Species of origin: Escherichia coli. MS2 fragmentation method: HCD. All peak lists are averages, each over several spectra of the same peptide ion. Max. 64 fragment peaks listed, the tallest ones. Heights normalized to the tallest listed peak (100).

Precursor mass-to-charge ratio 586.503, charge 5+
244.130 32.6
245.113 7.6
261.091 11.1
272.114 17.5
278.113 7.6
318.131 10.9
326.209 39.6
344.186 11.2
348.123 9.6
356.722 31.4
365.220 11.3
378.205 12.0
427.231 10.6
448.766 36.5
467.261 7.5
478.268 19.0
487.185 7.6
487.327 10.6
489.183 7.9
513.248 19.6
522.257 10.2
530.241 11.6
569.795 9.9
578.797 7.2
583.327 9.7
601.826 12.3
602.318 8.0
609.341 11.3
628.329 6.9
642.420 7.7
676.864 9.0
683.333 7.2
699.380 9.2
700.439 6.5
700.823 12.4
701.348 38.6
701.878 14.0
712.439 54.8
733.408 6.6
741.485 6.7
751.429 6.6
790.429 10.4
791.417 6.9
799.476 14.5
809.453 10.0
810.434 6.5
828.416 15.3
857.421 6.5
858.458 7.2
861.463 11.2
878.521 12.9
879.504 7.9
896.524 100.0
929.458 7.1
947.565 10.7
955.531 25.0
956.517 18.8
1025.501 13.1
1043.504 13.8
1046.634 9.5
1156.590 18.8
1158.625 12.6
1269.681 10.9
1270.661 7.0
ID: VEAEQSLITVEGDKASM[Oxidation]EVPSPQAGIVK
Chance of being right: 0.60
Other candidates: something else (0.40)
Annotated peaks: 896.524 is y(9); 712.439 is y(7); 448.766 is y(9) 2+; 356.722 is y(7) 2+; 828.416 is y(16)-NH3 2+; 799.476 is y(8); 878.521 is y(9)-H2O; 487.327 is y(5); 879.504 is y(9)-NH3; 467.261 is internal PQAGI; 791.417 is y(23) 3+